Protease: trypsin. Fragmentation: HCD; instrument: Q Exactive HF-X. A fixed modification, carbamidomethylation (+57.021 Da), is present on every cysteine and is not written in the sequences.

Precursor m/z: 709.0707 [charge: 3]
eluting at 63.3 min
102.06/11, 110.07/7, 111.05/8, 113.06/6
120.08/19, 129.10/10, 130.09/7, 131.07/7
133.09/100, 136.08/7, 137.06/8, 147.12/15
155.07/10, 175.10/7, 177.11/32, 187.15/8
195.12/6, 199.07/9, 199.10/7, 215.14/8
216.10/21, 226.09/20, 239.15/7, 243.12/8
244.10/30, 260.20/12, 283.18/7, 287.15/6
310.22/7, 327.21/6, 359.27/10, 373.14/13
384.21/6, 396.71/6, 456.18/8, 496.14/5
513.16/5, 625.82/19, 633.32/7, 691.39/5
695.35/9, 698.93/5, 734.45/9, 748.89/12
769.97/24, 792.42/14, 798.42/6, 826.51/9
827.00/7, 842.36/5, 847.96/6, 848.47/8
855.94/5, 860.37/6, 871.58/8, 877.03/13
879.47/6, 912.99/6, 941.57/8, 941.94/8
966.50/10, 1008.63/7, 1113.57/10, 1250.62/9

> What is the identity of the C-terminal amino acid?
It is lysine (K).

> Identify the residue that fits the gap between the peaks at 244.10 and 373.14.
Gap of 129.04 observed, consistent with residue mass 129.04 for glutamate (E).

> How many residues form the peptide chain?
Number of residues: 19.

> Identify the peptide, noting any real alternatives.
NEETIAALFQHSAQLIVIK (99%)

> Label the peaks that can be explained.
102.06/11 immonium E, 110.07/7 immonium H, 111.05/8 ?, 113.06/6 ?
120.08/19 immonium F, 129.10/10 y1-H2O, 130.09/7 y1-NH3, 131.07/7 ?
133.09/100 ?, 136.08/7 ?, 137.06/8 ?, 147.12/15 y1
155.07/10 ?, 175.10/7 ?, 177.11/32 ?, 187.15/8 ?
195.12/6 ?, 199.07/9 ?, 199.10/7 ?, 215.14/8 ?
216.10/21 a2, 226.09/20 b2-H2O, 239.15/7 ?, 243.12/8 ?
244.10/30 b2, 260.20/12 y2, 283.18/7 ?, 287.15/6 ?
310.22/7 ?, 327.21/6 ?, 359.27/10 y3, 373.14/13 b3
384.21/6 ?, 396.71/6 ?, 456.18/8 b4-H2O, 496.14/5 ?
513.16/5 ?, 625.82/19 ?, 633.32/7 ?, 691.39/5 ?
695.35/9 ?, 698.93/5 y12++, 734.45/9 y13++, 748.89/12 ?
769.97/24 y14++, 792.42/14 ?, 798.42/6 ?, 826.51/9 y15++
827.00/7 ?, 842.36/5 ?, 847.96/6 ?, 848.47/8 ?
855.94/5 ?, 860.37/6 ?, 871.58/8 y8, 877.03/13 y16++
879.47/6 ?, 912.99/6 ?, 941.57/8 ?, 941.94/8 ?
966.50/10 ?, 1008.63/7 y9, 1113.57/10 ?, 1250.62/9 ?

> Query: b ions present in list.
b2 and b3.

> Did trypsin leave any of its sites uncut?
Zero.

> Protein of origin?
5-dehydro-2-deoxygluconokinase (iolC, A0A1D2KH85, Brochothrix thermosphacta), residues 220 to 238.